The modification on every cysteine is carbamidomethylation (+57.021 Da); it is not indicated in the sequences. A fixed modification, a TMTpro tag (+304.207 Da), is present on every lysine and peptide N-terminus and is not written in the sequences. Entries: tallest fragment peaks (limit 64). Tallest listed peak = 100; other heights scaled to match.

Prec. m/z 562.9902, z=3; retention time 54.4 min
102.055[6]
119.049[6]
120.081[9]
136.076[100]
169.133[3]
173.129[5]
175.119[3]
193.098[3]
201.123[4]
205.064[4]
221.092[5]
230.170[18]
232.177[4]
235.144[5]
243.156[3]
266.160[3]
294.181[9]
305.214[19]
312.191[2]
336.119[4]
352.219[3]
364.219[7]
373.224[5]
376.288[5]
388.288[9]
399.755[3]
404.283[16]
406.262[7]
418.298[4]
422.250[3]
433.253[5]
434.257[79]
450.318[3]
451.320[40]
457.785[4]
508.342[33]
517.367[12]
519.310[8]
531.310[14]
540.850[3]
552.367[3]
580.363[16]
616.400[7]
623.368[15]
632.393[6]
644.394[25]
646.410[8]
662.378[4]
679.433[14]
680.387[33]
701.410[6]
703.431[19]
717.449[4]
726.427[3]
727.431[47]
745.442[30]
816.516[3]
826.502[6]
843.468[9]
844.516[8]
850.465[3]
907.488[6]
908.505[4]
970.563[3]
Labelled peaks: 451.320: y1; 508.342: y2; 623.368: y3; 312.191: y3 2+; 680.387: y4; 434.257: b1; 531.310: b2; 644.394: b3; 745.442: b4; 844.516: b5; 662.378: y4-H2O; 727.431: b4-H2O; 826.502: b5-H2O; 406.262: a1; 616.400: a3; 717.449: a4; 816.516: a5; 173.129: internal TV-CO; 193.098: internal YG-CO; 201.123: internal TV; 221.092: internal YG; 336.119: internal YGD; 102.055: immonium E; 136.076: immonium Y; 305.214: whole tag
First choice: EPLTVYGDGK
Conf.: 99%
Calculated mass: 1685.9485 Da; Error: +0.1 ppm; Matched intensity: 66%; Bonds covered: 9 of 9; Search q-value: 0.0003; Precursor neutral mass: 1685.949 Da
Likely also present: VLEGM[Oxidation]GVVEK (3+), giving 517.367: b2; 580.363: y2; 646.410: b3; 679.433: y3; 703.431: b4; 850.465: b5; 907.488: b6

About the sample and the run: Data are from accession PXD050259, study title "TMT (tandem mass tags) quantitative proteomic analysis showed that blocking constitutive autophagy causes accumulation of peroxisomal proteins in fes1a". The sample is from Arabidopsis thaliana. Conditions of this sample: material: seedlings; medium: MS solid medium. Cleavage enzyme: trypsin. Spectra from Q Exactive HF, fragmentation method HCD.